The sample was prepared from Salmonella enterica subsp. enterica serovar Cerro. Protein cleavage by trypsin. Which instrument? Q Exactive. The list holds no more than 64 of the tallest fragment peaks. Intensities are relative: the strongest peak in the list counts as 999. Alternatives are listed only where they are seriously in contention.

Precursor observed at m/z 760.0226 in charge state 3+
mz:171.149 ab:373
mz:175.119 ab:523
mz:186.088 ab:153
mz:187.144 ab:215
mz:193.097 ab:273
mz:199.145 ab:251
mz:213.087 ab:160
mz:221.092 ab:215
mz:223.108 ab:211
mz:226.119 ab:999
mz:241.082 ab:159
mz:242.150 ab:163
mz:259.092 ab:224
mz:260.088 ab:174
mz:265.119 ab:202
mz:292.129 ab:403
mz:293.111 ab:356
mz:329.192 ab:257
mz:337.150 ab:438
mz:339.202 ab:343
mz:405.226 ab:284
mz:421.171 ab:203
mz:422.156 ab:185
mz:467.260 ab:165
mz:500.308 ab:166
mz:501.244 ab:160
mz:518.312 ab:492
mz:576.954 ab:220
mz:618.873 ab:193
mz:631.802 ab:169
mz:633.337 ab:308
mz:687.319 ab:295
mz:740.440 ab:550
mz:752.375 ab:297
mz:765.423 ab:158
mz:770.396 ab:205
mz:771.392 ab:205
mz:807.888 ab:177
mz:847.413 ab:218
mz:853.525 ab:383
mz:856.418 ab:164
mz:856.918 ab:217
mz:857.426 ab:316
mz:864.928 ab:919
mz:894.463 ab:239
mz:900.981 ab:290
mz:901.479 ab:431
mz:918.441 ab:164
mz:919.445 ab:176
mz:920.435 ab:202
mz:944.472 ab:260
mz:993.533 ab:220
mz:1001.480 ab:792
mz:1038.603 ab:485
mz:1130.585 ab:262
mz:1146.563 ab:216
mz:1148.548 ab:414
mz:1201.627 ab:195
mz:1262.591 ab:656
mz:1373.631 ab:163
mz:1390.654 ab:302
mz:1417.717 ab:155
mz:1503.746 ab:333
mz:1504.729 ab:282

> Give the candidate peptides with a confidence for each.
AGYEEPQLQNFGSSHDIMVR
Match probability: 0.99

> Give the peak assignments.
175.119 -> y_1, 193.097 -> int. GY-28, 221.092 -> int. GY, 226.119 -> int. PQ, 241.082 -> int. EE-18, 242.150 -> int. QL, 259.092 -> int. EE, 265.119 -> int. YE-28, 292.129 -> b_3, 293.111 -> int. YE, 339.202 -> int. PQL, 405.226 -> y_3, 421.171 -> b_4, 422.156 -> int. YEE, 467.260 -> int. PQLQ, 501.244 -> y_9^2, 518.312 -> y_4, 631.802 -> y_11^2, 633.337 -> y_5, 687.319 -> y_12-17^2, 752.375 -> y_13^2, 770.396 -> y_6, 771.392 -> y_6 iso1, 807.888 -> y_14-17^2, 856.418 -> y_15-17^2, 856.918 -> y_15-17^2 iso1, 857.426 -> y_7, 864.928 -> y_15^2, 920.435 -> y_16-18^2, 1001.480 -> y_9, 1148.548 -> y_10, 1262.591 -> y_11, 1373.631 -> y_12-17, 1390.654 -> y_12, 1503.746 -> y_13